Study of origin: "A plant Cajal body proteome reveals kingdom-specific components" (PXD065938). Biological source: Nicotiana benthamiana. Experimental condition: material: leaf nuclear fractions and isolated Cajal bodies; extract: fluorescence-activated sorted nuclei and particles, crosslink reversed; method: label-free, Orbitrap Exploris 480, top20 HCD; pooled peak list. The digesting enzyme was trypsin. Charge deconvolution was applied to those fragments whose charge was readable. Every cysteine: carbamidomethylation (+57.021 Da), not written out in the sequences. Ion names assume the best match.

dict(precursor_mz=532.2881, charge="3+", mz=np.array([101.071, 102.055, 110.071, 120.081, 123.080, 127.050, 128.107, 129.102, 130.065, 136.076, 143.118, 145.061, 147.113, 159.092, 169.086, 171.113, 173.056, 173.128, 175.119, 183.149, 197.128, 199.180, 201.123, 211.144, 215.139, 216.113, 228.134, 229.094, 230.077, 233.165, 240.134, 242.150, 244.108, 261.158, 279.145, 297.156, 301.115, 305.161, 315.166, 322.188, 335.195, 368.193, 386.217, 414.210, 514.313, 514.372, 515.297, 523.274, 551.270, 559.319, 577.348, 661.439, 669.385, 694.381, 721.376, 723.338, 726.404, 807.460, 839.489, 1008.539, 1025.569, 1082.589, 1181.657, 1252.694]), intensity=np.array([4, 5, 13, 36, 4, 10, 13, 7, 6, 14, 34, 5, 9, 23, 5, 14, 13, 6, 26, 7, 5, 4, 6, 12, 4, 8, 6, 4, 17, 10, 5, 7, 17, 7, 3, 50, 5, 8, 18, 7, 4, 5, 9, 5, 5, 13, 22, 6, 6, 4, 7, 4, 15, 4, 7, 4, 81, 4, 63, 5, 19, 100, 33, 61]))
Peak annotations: y1 at 175.12, y2 at 322.19, y5 at 669.39, y5(2+) at 335.20, y6 at 726.40, y7 at 839.49, y8 at 1025.57, y9 at 1082.59, y10 at 1181.66, y11 at 1252.69, b2 at 173.06, b3 at 230.08, y2-NH3 at 305.16, y4-H2O at 514.31, y4-NH3 at 515.30, y8-NH3 at 1008.54, a2 at 145.06, int. GI-CO at 143.12, int. GI at 171.11, int. PI-CO at 183.15, int. PI at 211.14, int. GW-CO at 216.11, int. AVG at 228.13, int. IF-CO at 233.17, int. GIA at 242.15, int. GW at 244.11, int. IF at 261.16, imm H at 110.07, imm F at 120.08, imm W at 159.09
Peptide: GDGIAVGWLGHPIFR
Confidence in the match: almost certain
Competing matches: none in contention
Modifications: none
Molecular formula: C75H111N21O18
Theoretical neutral mass: 1593.8416 Da
Mass error: +0.5 ppm
Explained intensity: 72%
From protein: Photosystem II CP47 reaction center protein (psbB, Q3C1K3)
Observed mass: 1593.842 Da